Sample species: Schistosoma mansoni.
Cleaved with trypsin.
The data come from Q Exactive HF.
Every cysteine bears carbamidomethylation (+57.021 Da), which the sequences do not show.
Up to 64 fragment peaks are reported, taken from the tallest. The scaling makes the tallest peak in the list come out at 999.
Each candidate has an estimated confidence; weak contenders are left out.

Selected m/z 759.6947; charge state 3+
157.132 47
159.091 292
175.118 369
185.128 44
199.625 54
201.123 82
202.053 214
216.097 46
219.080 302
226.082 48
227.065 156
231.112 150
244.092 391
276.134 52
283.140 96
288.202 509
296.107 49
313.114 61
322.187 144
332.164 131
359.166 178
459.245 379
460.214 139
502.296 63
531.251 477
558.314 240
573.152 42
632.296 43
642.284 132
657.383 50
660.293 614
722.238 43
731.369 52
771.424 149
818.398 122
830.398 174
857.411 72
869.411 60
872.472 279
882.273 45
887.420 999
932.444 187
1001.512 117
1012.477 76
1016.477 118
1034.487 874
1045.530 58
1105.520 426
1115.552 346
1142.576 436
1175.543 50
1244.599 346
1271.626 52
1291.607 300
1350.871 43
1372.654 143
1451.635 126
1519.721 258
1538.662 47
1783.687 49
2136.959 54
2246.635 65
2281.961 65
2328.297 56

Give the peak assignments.
175.118 y1, 322.187 y2, 459.245 y3, 558.314 y4, 657.383 y5, 771.424 y6, 872.472 y7, 1001.512 y8, 1115.552 y9, 1244.599 y10, 1372.654 y11, 1519.721 y12, 219.080 b2, 332.164 b3, 283.140 int(PGQ)

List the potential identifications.
AM(ox)LSGPGQFQENETNVVHFR (firm, 99%)

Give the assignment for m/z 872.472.
The ion y7 accounts for m/z 872.472: the last 7 residues (TNVVHFR), charge 1+.

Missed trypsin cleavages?
No missed sites.

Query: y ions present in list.
y1, y2, y3, y4, y5, y6, y7, y8, y9, y10, y11 and y12.

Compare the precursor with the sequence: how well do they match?
Against the calculated m/z of 759.6954, the error is -0.9 ppm.